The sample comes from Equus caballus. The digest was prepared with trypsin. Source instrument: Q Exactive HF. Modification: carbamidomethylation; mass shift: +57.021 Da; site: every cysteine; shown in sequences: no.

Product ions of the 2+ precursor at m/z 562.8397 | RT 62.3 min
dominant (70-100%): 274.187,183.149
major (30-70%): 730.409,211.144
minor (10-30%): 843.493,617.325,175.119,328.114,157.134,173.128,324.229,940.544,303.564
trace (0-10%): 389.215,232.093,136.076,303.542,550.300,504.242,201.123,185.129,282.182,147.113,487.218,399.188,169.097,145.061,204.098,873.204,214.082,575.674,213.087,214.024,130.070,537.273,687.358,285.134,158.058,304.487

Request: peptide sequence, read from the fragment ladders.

The precursor m/z of 562.8397 at charge 2+ translates to a neutral mass of 1123.665 Da.

y series from the C-terminal end, starting value H2O + H+ (19.018):
y1 175.119: +156.101 = R
y2 274.187: +99.068 = V
y3 389.215: +115.028 = D
y4 504.242: +115.027 = D
y5 617.325: +113.083 = L/I
y6 730.409: +113.084 = L/I
y7 843.493: +113.084 = L/I
y8 940.544: +97.051 = P
Final y -> MH+: 184.13 = a gap that could be A + L/I

b ladder as read from the N-terminus, with a proton (1.007) as the base:
b2 185.129: +184.122 = a gap that could be A + L/I
b3 282.182: +97.053 = P

Combined: [gap 184.122]PLLLDDVR. These steps give only the mass of each gap. Each L may be isoleucine.

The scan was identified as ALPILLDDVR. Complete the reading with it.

AL weighs 184.121, for the gap of 184.122.
Peptide mass: 1123.660 Da (calculated).

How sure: 99%
Marked peaks: a(2) 157.13, y(1) 175.12, int. LP-CO 183.15, b(2) 185.13, int. LP 211.14, y(2) 274.19, b(3) 282.18, int. LPI 324.23, y(3) 389.22, y(4)-NH3 487.22, y(4) 504.24, y(5) 617.33, y(6) 730.41, y(7) 843.49, y(8) 940.54